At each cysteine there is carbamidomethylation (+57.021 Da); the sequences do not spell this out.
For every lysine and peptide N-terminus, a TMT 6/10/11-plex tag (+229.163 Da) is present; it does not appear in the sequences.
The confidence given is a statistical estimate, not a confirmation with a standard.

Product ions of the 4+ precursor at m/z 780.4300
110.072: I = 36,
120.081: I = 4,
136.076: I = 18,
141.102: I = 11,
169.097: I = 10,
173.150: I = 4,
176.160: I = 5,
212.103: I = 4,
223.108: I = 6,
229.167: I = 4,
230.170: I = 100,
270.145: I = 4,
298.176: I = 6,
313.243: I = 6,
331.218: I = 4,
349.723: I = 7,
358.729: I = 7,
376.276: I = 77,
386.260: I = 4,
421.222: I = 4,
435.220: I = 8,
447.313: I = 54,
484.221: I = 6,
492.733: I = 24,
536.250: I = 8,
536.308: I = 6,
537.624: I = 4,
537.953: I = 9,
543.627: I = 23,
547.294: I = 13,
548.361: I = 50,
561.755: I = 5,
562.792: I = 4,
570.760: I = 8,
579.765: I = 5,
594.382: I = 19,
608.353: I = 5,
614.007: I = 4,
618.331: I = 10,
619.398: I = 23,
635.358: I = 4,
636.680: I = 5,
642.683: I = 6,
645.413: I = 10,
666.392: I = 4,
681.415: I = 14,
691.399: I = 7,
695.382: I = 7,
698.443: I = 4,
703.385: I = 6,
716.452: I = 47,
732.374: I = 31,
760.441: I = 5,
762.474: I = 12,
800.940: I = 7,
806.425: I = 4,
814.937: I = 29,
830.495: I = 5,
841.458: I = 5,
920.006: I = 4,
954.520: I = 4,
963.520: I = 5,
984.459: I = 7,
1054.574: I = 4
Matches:
1) TSEANHDSSLKPLSISYNPATAK | 99%
Modifications: only the fixed ones
Chemical formula: C128[13C]12H227N32[15N]3O44
Calculated mass: 3117.6915 Da
Intensity explained: 80%
Bond coverage: 17 of 22
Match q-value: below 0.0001
Protein match: Carbonic anhydrase 1 (Ca1, P13634)
Protein positions: 36-58
Order not fixed by the main ion series: S2-E3, L10-K11, P12-L13, I15-Y17
Peaks accounted for: 110.072 immonium H | 136.076 immonium Y | 141.102 PA-CO internal | 169.097 PA internal | 212.103 NP internal | 230.170 cleaved tag | 270.145 PAT internal | 298.176 PLS internal | 331.218 b1 | 349.723 y5-H2O(2+) | 358.729 y5(2+) | 376.276 y1 | 435.220 b6(2+) | 447.313 y2 | 484.221 b7-NH3(2+) | 492.733 b7(2+) | 536.250 b8(2+) | 543.627 b11(3+) | 547.294 b3 | 548.361 y3 | 570.760 b9-H2O(2+) | 579.765 b9(2+) | 618.331 b4 | 619.398 y4 | 642.683 b14(3+) | 645.413 SSLK internal | 698.443 y5-H2O | 716.452 y5 | 732.374 b5 | 806.425 b11-NH3(2+) | 814.937 b11(2+) | 830.495 y6 | 920.006 b13(2+) | 954.520 b14-H2O(2+) | 963.520 b14(2+) | 984.459 b7 | 1054.574 b16-H2O(2+)

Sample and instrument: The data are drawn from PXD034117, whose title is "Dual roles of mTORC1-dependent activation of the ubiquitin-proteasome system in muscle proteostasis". Taxon: Mus musculus. Recorded for this sample: material: skeletal muscle. Enzymatic digestion was performed using trypsin. Instrument used: Q Exactive HF.